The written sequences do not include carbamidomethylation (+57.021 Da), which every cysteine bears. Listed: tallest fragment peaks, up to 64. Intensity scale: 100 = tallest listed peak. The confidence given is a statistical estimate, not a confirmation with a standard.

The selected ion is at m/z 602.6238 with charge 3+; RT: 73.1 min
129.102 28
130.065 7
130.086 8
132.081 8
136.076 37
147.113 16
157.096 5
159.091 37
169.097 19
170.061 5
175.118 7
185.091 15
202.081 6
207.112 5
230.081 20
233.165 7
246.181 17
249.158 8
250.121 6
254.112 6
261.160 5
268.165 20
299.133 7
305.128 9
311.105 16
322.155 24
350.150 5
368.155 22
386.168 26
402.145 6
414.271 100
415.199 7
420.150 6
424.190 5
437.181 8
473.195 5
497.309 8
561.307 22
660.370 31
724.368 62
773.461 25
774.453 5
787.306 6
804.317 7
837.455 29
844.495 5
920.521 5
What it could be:
- WYSPSNSFIYM(+15.99)PAVK: 0.99
Chemical formula: C86H120N18O23S | Share of listed intensity explained: 81% | Bonds covered: 8 of 14 | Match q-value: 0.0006 | Protein: Alpha-2-macroglobulin (DPMN_107739, A0A9D4K7I7) | Order taken from the database: W1-Y2, P4-F8, P12-A13
Peak annotations:
mz,ion
129.102,y1-H2O
130.086,y1-NH3
136.076,immonium Y
147.113,y1
157.096,SP-CO internal
159.091,immonium W
169.097,PA internal
185.091,SP internal
202.081,SN internal
233.165,FI-CO internal
246.181,y2
261.160,FI internal
268.165,PAV internal
299.133,PSN internal
311.105,YM(+15.99) internal
322.155,a2
350.150,b2
386.168,SPSN internal
414.271,y4
415.199,M(+15.99)PAV internal
424.190,IYM(+15.99) internal
437.181,b3
497.309,y5-CH4SO
561.307,y5
660.370,y6-CH4SO
724.368,y6
773.461,y7-CH4SO
837.455,y7
920.521,y8-CH4SO

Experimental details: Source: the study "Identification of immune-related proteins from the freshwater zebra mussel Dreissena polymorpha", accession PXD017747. Sample: Dreissena polymorpha. Proteins were proteolysed with trypsin. Note that the instrument was Q Exactive HF.